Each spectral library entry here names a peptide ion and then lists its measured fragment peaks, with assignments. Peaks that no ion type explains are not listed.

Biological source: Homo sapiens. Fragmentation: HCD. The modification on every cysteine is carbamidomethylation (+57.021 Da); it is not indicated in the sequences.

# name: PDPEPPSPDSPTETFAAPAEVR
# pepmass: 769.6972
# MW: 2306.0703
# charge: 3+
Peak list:
120.0813 / 31 (imm(F)), 169.0974 / 3 (int. AP), 171.1133 / 2 (int. PT-CO), 175.1194 / 7 (y1), 181.0975 / 2 (int. PT-H2O),
185.0924 / 6 (a2), 199.1081 / 7 (int. PT), 213.0873 / 21 (b2), 219.1129 / 3 (int. FA), 221.1292 / 5 (int. TF-CO),
227.1030 / 20 (int. PE), 249.1235 / 3 (int. TF), 274.1878 / 17 (y2), 282.1446 / 8 (a3), 286.1644 / 16 (y5^2+),
298.1405 / 4 (int. PAE), 300.1194 / 5 (int. SPD), 310.1401 / 8 (b3), 320.1612 / 3 (int. TFA), 321.6830 / 3 (y6^2+),
324.1551 / 9 (int. PEP), 328.1511 / 3 (int. PTE), 342.1298 / 4 (int. DPE), 411.1882 / 12 (a4), 421.1697 / 3 (b4-H2O),
429.1970 / 2 (int. PTET), 439.1832 / 51 (b4), 474.2676 / 5 (y4), 494.2257 / 22 (int. PPSPD), 498.2210 / 3 (int. PDSPT),
508.2416 / 4 (a5), 536.2361 / 9 (b5), 554.2946 / 6 (y5-NH3), 571.3211 / 96 (y5), 581.2581 / 6 (int. PPSPDS),
627.2624 / 6 (int. PDSPTE), 633.2890 / 2 (b6), 635.8275 / 2 (y12-H2O^2+), 642.3586 / 59 (y6), 644.8355 / 3 (y12^2+),
702.3119 / 9 (b7-H2O), 713.3953 / 100 (y7), 720.3211 / 43 (b7), 785.8800 / 2 (y15-NH3^2+), 794.3887 / 7 (y15^2+),
860.4642 / 33 (y8), 886.4258 / 3 (y17^2+), 925.9509 / 10 (y18-H2O^2+), 932.4031 / 5 (b9), 934.9564 / 21 (y18^2+),
961.5119 / 22 (y9), 991.4394 / 17 (a10), 1001.4248 / 5 (b10-H2O), 1019.4338 / 12 (b10), 1090.5548 / 7 (y10),
1191.6074 / 3 (y11), 1199.5338 / 4 (b12-H2O), 1217.5336 / 5 (b12), 1288.6577 / 5 (y12), 1346.5781 / 5 (b13),
1375.6887 / 2 (y13), 1429.6155 / 14 (b14-H2O), 1447.6235 / 7 (b14)
ID confidence: very high

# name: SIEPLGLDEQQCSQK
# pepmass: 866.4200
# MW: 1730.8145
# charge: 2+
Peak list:
129.1018 / 25 (y1-H2O), 130.0861 / 7 (y1-NH3), 147.1121 / 16 (y1), 171.1126 / 4 (int. LG), 173.1284 / 100 (a2),
183.1493 / 69 (int. PL-CO), 201.1237 / 54 (b2), 209.0922 / 4 (int. EP-H2O), 211.1442 / 18 (int. PL), 227.1028 / 7 (int. EP),
245.0768 / 4 (int. DE), 268.1656 / 22 (int. PLG), 362.2041 / 10 (y3), 522.2318 / 9 (y4), 650.2959 / 17 (y5),
701.8370 / 23 (y12^2+), 778.3533 / 8 (y6), 907.3954 / 16 (y7), 1022.4257 / 36 (y8), 1065.5183 / 6 (b10-NH3),
1135.4978 / 8 (y9), 1192.5299 / 55 (y10), 1305.6213 / 7 (y11), 1402.6649 / 25 (y12)
ID confidence: high

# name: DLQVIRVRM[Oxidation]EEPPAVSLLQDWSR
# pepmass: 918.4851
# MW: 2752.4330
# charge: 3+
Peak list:
141.1024 / 4 (int. PA-CO), 159.0921 / 4 (imm(W)), 169.0975 / 8 (int. PA), 175.1193 / 8 (y1), 195.1130 / 3 (int. PP),
201.1232 / 4 (a2), 229.1181 / 3 (b2), 242.1503 / 5 (int. LQ), 262.1516 / 4 (y2), 266.1501 / 11 (int. PPA),
268.1660 / 4 (int. PAV), 357.1770 / 3 (b3), 365.2190 / 12 (int. PPAV), 448.2310 / 20 (y3), 452.2544 / 4 (int. PPAVS),
546.2341 / 5 (y4-NH3), 563.2578 / 8 (y4), 636.3449 / 5 (y11^2+), 636.8430 / 6 (y11^2+ 13C), 684.8687 / 100 (y12^2+),
691.3166 / 20 (y5), 790.4183 / 3 (b13^2+), 804.4021 / 28 (y6), 825.9334 / 3 (b14^2+), 826.4410 / 4 (b14^2+ 13C),
875.4681 / 5 (b15^2+), 887.4360 / 3 (y15^2+), 900.4658 / 4 (y7-NH3), 986.5162 / 3 (y8-H2O), 1004.5174 / 44 (y8),
1103.5873 / 16 (y9), 1174.6316 / 9 (y10), 1256.6689 / 10 (b10), 1271.6791 / 28 (y11), 1357.7201 / 12 (a11),
1368.7283 / 26 (y12), 1385.7145 / 68 (b11)
ID confidence: very high